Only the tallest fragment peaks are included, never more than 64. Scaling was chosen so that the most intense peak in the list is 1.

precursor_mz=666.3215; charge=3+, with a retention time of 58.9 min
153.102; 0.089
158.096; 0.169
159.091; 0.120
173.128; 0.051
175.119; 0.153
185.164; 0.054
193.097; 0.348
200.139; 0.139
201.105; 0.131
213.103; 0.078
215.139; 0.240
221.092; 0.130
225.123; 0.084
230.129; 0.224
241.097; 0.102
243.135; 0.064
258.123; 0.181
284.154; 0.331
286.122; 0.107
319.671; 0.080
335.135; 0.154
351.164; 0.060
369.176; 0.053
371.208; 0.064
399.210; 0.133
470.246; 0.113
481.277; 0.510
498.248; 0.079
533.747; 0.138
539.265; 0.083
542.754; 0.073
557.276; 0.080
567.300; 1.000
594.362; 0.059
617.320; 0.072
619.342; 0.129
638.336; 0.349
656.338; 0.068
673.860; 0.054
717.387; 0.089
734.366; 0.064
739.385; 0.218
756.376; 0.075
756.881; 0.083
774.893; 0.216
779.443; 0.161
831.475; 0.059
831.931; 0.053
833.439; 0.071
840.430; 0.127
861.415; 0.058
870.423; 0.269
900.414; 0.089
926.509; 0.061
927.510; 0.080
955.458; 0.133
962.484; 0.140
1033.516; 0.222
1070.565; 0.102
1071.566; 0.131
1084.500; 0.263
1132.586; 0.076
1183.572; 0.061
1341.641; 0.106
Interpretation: WAPMGLGTVEDTTAPASHR, 99%
PTMs: none | Chemical formula: C86H133N25O28S | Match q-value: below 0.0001 | Source protein: Multisubunit potassium/proton antiporter, PhaD subunit (Pden_1287, A1B1J8) | Position in protein: 391-409 | Species: Paracoccus denitrificans | Order taken from the database: W1-A2, P3-M4, G5-L6, G7-T8, S17-H18
Fragment ions: 175.119 -> y1, 399.210 -> y3, 470.246 -> y4, 567.300 -> y5, 284.154 -> y5²⁺, 638.336 -> y6, 319.671 -> y6²⁺, 739.385 -> y7, 840.430 -> y8, 955.458 -> y9, 1084.500 -> y10, 542.754 -> y10²⁺, 1183.572 -> y11, 1341.641 -> y13, 756.376 -> y15²⁺, 870.423 -> y17²⁺, 258.123 -> b2, 533.747 -> y10-H2O²⁺, 861.415 -> y17-H2O²⁺, 230.129 -> a2, 286.122 -> PMG internal, 557.276 -> PMGLGT internal, 159.091 -> immonium W, 756.881 -> y15²⁺ 13C

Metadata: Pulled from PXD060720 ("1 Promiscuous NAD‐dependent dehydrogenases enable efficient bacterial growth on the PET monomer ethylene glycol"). organism=Paracoccus denitrificans SD1. The sample: material: cells. Proteolysis was carried out with trypsin. Instrument and fragmentation method: Orbitrap Exploris 480, HCD.